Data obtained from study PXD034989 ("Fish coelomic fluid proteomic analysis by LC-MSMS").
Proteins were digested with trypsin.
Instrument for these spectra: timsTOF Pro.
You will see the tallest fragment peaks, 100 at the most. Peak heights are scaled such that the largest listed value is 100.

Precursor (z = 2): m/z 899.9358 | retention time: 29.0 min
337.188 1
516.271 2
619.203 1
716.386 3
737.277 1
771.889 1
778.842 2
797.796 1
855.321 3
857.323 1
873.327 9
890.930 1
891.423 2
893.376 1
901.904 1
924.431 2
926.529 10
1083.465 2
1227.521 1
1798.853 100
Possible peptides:
- HGC[Carbamidomethyl]C[Carbamidomethyl]SATVPLSGPQTVK (confidence 60%)
Assigned peaks: {"y7": 716.39, "y9": 926.53, "b8": 873.33, "b10": 1083.47, "b12": 1227.52, "b8-H2O": 855.32, "parent-H2O²⁺": 890.93, "parent-NH3²⁺": 891.42, "parent": 1798.85}